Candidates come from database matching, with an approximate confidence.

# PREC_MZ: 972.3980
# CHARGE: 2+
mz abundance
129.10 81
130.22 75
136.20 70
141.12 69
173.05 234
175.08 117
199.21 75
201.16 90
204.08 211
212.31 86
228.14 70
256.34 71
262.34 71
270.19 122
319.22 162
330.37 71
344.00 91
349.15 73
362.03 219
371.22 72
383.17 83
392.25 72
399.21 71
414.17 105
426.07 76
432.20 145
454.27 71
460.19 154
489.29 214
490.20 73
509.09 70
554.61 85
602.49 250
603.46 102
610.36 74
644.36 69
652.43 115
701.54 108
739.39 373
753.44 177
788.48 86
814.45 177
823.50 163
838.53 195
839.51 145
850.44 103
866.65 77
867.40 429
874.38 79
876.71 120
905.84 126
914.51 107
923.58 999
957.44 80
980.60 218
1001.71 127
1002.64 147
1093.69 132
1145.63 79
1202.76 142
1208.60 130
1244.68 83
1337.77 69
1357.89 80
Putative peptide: S(ph)YEFEDLLQSSSESSR, probability 0.99
Modifications: phosphorylation on S1
Formula: C78H119N20O36P
Mass error: -1.0 ppm
Intensity explained: 39%
Backbone bonds with an ion: 11 of 15
Taxon: Homo sapiens
Measured neutral mass: 1942.781 Da
Order taken from the database: S1-E3, S11-E13
Annotated peaks: 175.08 is y1 | 262.34 is y2 | 349.15 is y3 | 652.43 is y6 | 739.39 is y7 | 867.40 is y8 | 980.60 is y9 | 1093.69 is y10 | 1208.60 is y11 | 1337.77 is y12 | 460.19 is b3 | 850.44 is y8-NH3 | 753.44 is b6-H3PO4 | 432.20 is a3 | 923.58 is precursor-H3PO4 2+ | 136.20 is Imm-Y

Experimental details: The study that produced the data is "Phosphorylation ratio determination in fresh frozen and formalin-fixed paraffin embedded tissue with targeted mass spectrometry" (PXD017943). This one is from Homo sapiens. The sample: material: fresh frozen brain tissue; clinical group: glioblastoma multiforme. Instrument: Orbitrap Fusion Lumos. Expect fragment mass errors of up to 0.5 m/z.